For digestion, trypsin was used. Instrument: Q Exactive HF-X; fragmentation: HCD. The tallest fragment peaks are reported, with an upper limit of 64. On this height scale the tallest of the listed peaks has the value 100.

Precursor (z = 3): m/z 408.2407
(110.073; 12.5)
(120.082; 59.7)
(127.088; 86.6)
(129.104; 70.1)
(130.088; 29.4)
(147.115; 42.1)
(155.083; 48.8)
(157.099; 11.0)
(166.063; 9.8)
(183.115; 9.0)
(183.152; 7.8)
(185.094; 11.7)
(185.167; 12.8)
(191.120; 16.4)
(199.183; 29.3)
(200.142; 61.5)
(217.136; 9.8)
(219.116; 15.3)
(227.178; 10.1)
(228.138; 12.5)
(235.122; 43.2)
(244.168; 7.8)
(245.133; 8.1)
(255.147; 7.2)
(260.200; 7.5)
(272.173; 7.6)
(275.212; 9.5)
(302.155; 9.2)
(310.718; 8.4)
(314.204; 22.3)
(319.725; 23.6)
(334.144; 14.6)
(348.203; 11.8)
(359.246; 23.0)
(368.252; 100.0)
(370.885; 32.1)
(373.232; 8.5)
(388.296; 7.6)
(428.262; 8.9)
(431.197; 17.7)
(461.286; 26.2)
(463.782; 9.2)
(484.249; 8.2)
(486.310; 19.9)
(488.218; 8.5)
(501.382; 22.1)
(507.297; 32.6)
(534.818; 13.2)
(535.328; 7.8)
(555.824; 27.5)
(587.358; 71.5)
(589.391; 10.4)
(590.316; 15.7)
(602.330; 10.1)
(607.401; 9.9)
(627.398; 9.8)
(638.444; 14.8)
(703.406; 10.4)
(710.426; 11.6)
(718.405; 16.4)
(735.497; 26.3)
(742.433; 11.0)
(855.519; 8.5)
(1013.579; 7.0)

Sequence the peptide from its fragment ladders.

The 3+ precursor at m/z 408.2407 corresponds to a neutral mass of 1221.700 Da.

y ions, from the C-terminus, starting at water plus a proton (19.018):
y1 147.115: +128.097 = K
y2 275.212: +128.097 = K
y3 388.296: +113.084 = L/I
y4 501.382: +113.086 = L/I
y5 638.444: +137.062 = H
y6 735.497: +97.053 = P
Going from the last y ion to the whole peptide (MH+): 487.21 = unidentified residues

b series (read from the N-terminus; start 1.007, a proton):
b2 155.083: +154.076 = maybe G + P; order not shown
b3 302.155: +147.072 = F
b? 488.218: +186.063 = maybe W, or A + D, or E + G; order not shown

These steps get as far as {154.076}F{186.063}PHLLKK, leaving the gaps open. L stands for leucine or isoleucine, which have the same mass.

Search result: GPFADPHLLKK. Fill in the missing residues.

154.076 Da is GP, whose residues add up to 154.074.
186.063 Da is AD, whose residues add up to 186.064.
Total: 1221.687 Da calculated, 1221.700 Da from the precursor.

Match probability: 0.99
Fragment ions:
110.073  imm(H)
120.082  imm(F)
127.088  a2
129.104  y1-H2O
130.088  y1-NH3
147.115  y1
155.083  b2
275.212  y2
302.155  b3
319.725  y5^2+
334.144  FAD internal
368.252  y6^2+
388.296  y3
431.197  PFAD internal
461.286  y8^2+
488.218  b5
501.382  y4
534.818  y9^2+
589.391  PHLLK internal
638.444  y5
735.497  y6